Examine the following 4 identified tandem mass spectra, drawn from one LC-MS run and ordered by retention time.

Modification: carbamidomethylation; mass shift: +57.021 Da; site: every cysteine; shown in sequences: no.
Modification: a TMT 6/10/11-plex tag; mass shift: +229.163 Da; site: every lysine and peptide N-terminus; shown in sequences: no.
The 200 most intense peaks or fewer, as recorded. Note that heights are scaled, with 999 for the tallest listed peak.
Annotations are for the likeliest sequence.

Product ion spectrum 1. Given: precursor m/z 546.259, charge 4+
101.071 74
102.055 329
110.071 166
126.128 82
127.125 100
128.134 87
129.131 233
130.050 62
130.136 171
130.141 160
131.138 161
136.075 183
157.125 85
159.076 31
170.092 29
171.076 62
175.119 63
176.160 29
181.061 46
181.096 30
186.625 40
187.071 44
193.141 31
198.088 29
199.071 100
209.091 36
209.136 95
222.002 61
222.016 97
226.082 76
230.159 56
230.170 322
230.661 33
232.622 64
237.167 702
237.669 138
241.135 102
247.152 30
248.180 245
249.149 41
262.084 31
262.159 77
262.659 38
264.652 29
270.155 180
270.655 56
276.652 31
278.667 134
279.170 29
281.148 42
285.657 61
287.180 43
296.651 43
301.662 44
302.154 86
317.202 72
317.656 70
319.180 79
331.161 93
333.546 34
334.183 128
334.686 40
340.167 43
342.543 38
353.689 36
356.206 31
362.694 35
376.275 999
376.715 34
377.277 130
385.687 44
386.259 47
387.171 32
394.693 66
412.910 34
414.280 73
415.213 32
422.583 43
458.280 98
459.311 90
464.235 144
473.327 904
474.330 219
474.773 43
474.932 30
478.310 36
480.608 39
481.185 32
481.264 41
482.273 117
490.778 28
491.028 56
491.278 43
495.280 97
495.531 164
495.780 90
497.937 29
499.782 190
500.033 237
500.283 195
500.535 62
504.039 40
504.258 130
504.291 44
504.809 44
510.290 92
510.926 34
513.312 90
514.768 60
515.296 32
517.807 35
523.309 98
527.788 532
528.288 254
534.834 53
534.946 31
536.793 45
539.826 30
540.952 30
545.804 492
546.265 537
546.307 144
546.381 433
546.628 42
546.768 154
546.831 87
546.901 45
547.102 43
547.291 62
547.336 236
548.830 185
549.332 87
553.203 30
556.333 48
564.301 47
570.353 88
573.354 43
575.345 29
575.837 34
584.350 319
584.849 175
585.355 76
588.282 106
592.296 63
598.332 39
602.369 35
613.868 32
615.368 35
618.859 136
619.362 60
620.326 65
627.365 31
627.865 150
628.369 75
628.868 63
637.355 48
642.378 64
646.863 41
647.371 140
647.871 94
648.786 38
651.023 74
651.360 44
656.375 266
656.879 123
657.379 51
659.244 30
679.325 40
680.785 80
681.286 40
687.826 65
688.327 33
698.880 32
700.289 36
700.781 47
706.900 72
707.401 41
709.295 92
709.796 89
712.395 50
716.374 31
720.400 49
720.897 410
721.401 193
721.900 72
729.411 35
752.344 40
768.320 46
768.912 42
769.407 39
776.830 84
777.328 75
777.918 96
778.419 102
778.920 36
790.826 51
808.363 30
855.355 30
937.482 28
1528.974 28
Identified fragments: 376.275: y1 | 473.327: y2 | 237.167: y2²⁺ | 102.055: E immonium | 230.170: tag ion | 129.131: tag reporter | 474.330: y2 M+1 | 136.075: Y immonium | 130.136: tag reporter | 110.071: H immonium | 131.138: tag reporter | 130.141: tag reporter | 464.235: b2 | 237.669: y2²⁺ M+1 | 377.277: y1 M+1 | 127.125: tag reporter | 709.295: b11²⁺ | 709.796: b11²⁺ M+1 | 128.134: tag reporter | 126.128: tag reporter | 680.785: b10²⁺ | 101.071: Q immonium | 317.202: b1 | 687.826: y10²⁺ | 592.296: b3 | 790.826: b12²⁺ | 564.301: a3 | 700.781: b11-NH3²⁺ | 679.325: b4 | 752.344: y11²⁺ | 681.286: b10²⁺ M+1 | 700.289: b11-H2O²⁺ | 602.369: y3 | 688.327: y10²⁺ M+1 | 855.355: b13²⁺ | 808.363: b5 | 937.482: y6
Top hit: SM[+15.9949]QSENEGHDGYEPK
ID confidence: near certain, 99%
Next best: nothing close
Formula: C85[13C]8H142N22[15N]2O34S; Share of listed intensity explained: 31%; Cleavages seen: 11 of 14; Protein's organism: Oceanidesulfovibrio marinus

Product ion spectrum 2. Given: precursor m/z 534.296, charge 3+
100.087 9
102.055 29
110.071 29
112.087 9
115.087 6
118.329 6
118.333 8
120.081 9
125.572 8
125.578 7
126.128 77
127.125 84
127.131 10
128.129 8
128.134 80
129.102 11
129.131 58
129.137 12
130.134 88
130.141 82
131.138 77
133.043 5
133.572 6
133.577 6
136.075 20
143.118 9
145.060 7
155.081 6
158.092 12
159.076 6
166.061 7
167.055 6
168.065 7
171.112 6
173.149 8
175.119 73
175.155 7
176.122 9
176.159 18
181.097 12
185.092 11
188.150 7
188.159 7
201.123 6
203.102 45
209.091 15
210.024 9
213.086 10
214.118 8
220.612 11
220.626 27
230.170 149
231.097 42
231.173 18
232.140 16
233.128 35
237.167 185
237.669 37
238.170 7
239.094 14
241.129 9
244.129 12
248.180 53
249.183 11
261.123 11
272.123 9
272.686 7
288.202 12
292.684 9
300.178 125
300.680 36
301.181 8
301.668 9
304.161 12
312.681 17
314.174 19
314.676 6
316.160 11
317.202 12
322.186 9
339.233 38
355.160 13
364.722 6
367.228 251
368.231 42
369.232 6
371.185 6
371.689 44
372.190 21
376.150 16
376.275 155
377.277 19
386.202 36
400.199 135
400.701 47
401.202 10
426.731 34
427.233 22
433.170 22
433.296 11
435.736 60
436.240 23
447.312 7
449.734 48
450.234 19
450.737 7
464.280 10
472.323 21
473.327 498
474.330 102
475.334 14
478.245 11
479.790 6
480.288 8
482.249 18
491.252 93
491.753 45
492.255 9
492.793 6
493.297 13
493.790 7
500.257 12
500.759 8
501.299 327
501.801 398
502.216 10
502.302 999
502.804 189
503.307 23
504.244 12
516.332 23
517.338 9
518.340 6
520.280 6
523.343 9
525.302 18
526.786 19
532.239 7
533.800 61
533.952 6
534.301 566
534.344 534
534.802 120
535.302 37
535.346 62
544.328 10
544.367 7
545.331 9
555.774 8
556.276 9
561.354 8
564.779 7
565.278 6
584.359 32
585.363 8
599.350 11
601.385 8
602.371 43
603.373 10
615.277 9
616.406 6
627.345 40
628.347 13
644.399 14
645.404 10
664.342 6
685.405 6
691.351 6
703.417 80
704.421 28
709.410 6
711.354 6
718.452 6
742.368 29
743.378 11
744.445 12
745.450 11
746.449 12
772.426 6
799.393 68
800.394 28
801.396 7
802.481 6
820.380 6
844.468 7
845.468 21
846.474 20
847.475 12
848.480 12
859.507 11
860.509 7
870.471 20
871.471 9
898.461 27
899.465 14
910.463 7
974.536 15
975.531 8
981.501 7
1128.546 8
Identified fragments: 473.327: y2 | 367.228: b1 | 237.167: y2²⁺ | 376.275: y1 | 230.170: tag ion | 400.199: b5²⁺ | 474.330: y2 M+1 | 491.252: b7-H2O²⁺ | 130.134: tag reporter | 127.125: tag reporter | 130.141: tag reporter | 128.134: tag reporter | 703.417: y4 | 126.128: tag reporter | 131.138: tag reporter | 799.393: b5 | 129.131: tag reporter | 449.734: b6²⁺ | 400.701: b5²⁺ M+1 | 491.753: b7-H2O²⁺ M+1 | 371.689: b4²⁺ | 602.371: y3 | 368.231: b1 M+1 | 627.345: b3 | 339.233: a1 | 237.669: y2²⁺ M+1 | 584.359: y3-H2O | 102.055: E immonium | 742.368: b4 | 110.071: H immonium | 704.421: y4 M+1 | 800.394: b5 M+1 | 898.461: b6 | 433.170: int PYN[+0.9840]G | 372.190: b4²⁺ M+1 | 870.471: a6 | 136.075: Y immonium | 314.174: b3²⁺ | 377.277: y1 M+1 | 450.234: b6²⁺ M+1 | 231.173: tag ion M+1 | 376.150: int PYN[+0.9840] | 974.536: y7 | 475.334: y2 M+2 | 899.465: b6 M+1 | 628.347: b3 M+1 | 500.257: b7²⁺ | 129.137: tag reporter | 859.507: y6 | 743.378: b4 M+1 | 599.350: a3 | 127.131: tag reporter | 603.373: y3 M+1 | 464.280: b2 | 401.202: b5²⁺ M+2 | 272.123: int N[+0.9840]GV | 492.255: b7-H2O²⁺ M+2 | 556.276: b8-H2O²⁺ M+1 | 292.684: y3-H2O²⁺ | 871.471: a6 M+1 | 1128.546: b8 | 500.759: b7²⁺ M+1 | 585.363: y3-H2O M+1 | 555.774: b8-H2O²⁺ | 128.129: tag reporter | 532.239: int PYN[+0.9840]GV | 564.779: b8²⁺ | 450.737: b6²⁺ M+2 | 981.501: b7-H2O | 860.509: y6 M+1 | 238.170: y2²⁺ M+2 | 801.396: b5 M+2 | 802.481: y5 | 314.676: b3²⁺ M+1 | 685.405: y4-H2O | 369.232: b1 M+2 | 565.278: b8²⁺ M+1
Top hit: HPYN[+0.9840]GVTEPK
ID confidence: near certain, 99%
Next best: nothing close
Formula: C67[13C]8H115N15[15N]2O21; Share of listed intensity explained: 41%; Cleavages seen: 9 of 9; Protein's organism: Oceanidesulfovibrio marinus

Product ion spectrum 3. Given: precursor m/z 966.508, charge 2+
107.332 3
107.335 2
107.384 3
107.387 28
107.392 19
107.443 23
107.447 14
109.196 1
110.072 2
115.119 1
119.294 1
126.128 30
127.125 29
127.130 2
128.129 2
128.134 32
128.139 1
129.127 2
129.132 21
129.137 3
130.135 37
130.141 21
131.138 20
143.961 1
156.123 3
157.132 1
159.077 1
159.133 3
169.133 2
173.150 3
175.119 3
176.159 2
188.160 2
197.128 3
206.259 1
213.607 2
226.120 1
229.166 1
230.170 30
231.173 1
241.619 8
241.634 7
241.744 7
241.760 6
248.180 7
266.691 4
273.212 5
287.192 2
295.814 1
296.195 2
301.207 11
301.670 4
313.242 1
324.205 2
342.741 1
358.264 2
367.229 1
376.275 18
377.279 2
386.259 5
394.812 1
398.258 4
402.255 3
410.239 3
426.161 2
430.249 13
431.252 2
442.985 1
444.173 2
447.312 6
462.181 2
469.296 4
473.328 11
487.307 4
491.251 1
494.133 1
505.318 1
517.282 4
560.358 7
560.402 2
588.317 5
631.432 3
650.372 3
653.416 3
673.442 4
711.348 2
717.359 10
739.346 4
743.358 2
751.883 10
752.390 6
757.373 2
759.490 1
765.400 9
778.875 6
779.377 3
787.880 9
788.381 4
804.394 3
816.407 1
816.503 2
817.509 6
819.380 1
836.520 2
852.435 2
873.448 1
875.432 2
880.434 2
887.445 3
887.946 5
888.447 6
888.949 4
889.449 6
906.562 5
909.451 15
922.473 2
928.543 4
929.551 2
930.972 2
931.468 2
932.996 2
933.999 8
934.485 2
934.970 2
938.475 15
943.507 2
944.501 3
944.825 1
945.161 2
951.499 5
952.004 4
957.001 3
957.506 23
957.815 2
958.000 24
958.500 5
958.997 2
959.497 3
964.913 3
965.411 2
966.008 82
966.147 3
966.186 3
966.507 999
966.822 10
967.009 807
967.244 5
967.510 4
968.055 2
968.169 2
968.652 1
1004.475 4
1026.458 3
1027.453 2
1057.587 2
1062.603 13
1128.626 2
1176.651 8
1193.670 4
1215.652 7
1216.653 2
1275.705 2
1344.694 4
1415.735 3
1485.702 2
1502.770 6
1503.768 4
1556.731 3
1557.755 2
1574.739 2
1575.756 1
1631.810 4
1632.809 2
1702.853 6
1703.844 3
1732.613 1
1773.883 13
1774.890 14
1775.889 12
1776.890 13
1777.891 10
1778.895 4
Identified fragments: 966.507: precursor²⁺ | 967.009: precursor²⁺ M+1 | 130.135: tag reporter | 128.134: tag reporter | 230.170: tag ion | 126.128: tag reporter | 127.125: tag reporter | 958.000: precursor-H2O²⁺ M+1 | 957.506: precursor-H2O²⁺ | 130.141: tag reporter | 129.132: tag reporter | 131.138: tag reporter | 376.275: y1 | 430.249: b2 | 301.207: b1 | 751.883: y12²⁺ | 717.359: b5 | 1215.652: y9 | 1502.770: y12 | 752.390: y12²⁺ M+1 | 447.312: y2 | 958.500: precursor-H2O²⁺ M+2 | 906.562: y6 | 588.317: b4 | 273.212: a1 | 967.510: precursor²⁺ M+2 | 1631.810: y13 | 517.282: b3 | 1503.768: y12 M+1 | 1344.694: y10 | 1556.731: b13 | 1026.458: b8 | 402.255: a2 | 129.137: tag reporter | 804.394: b6 | 1415.735: y11 | 631.432: y4 | 1632.809: y13 M+1 | 1057.587: y7 | 358.264: y1-H2O | 127.130: tag reporter | 431.252: b2 M+1 | 1216.653: y9 M+1 | 875.432: b7 | 560.402: y3 | 377.279: y1 M+1 | 958.997: precursor-H2O²⁺ M+3 | 128.129: tag reporter | 1128.626: y8 | 1485.702: b12 | 129.127: tag reporter | 1027.453: b8 M+1 | 816.407: y13²⁺ | 759.490: y5 | 231.173: tag ion M+1 | 128.139: tag reporter
Top hit: AESAESAEFQALAK with a sodium ion in place of a proton (+21.982 Da); the site is not settled
ID confidence: very likely, 90%
Next best: nothing close
Protein's organism: Oceanidesulfovibrio marinus

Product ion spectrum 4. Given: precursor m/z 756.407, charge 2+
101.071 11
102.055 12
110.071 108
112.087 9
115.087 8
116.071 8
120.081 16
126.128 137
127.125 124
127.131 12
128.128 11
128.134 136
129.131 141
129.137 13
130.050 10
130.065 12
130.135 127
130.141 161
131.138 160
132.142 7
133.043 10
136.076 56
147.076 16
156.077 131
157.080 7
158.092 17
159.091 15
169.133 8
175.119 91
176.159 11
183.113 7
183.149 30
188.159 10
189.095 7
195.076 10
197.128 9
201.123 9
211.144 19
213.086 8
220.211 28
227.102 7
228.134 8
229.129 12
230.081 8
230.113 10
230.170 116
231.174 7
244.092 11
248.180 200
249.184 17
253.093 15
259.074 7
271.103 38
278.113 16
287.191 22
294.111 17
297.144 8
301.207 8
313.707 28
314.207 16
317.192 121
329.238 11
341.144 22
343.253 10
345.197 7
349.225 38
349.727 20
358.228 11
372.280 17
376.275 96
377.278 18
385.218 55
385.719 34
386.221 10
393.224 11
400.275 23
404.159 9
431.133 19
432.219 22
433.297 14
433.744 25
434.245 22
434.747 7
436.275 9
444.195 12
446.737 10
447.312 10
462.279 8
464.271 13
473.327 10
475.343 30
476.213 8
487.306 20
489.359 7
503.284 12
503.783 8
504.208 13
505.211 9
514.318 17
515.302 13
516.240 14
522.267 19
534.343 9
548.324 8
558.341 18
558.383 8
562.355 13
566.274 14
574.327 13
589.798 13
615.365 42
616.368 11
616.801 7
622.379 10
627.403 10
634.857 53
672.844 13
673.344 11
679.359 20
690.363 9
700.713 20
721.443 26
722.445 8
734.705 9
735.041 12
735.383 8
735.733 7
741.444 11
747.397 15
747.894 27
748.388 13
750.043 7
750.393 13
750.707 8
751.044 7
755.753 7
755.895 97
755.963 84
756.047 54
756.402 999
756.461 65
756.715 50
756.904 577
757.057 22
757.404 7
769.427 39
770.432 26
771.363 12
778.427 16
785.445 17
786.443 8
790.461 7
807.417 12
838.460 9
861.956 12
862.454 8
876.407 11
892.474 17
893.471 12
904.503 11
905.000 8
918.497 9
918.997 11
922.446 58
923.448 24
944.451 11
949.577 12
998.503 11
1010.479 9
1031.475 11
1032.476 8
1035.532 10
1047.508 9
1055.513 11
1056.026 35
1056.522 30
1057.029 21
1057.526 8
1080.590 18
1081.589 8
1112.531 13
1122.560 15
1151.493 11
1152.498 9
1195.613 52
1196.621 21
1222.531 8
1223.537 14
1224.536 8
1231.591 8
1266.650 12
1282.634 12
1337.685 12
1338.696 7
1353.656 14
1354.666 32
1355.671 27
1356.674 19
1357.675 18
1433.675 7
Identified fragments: 756.402: precursor²⁺ | 756.904: precursor²⁺ M+1 | 130.141: tag reporter | 131.138: tag reporter | 129.131: tag reporter | 126.128: tag reporter | 128.134: tag reporter | 130.135: tag reporter | 127.125: tag reporter | 317.192: y3 | 230.170: tag ion | 175.119: y1 | 1195.613: b9 | 747.894: precursor-NH3²⁺ | 400.275: b2 | 432.219: y4 | 287.191: b1 | 1196.621: b9 M+1 | 1080.590: b8 | 372.280: a2 | 158.092: y1-NH3 | 514.318: b3 | 747.397: precursor-H2O²⁺ | 1112.531: y10 | 129.137: tag reporter | 1337.685: b11 | 229.129: y2-NH3 | 771.363: y7-NH3 | 102.055: E immonium | 1266.650: b10 | 127.131: tag reporter | 128.128: tag reporter | 627.403: b4 | 112.087: R-NH3 immonium | 838.460: b6 | 1081.589: b8 M+1 | 231.174: tag ion M+1 | 132.142: tag reporter M+1 | 757.404: precursor²⁺ M+2 | 1338.696: b11 M+1
Top hit: GINLD[-18.0106]NLEDAAR
ID confidence: very likely, 85%
Next best: anything else [long shot, 15%]
Formula: C61[13C]4H107N18[15N]O22; Share of listed intensity explained: 51%; Cleavages seen: 9 of 11; Protein's organism: Oceanidesulfovibrio marinus

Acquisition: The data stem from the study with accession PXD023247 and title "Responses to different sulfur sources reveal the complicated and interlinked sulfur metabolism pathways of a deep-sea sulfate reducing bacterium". The sample was taken from Oceanidesulfovibrio marinus. Conditions of this sample: run type: fraction series; strain: CS1; material: cells. The proteins underwent trypsin digestion. Acquisition details: instrument Q Exactive Plus, fragmentation HCD.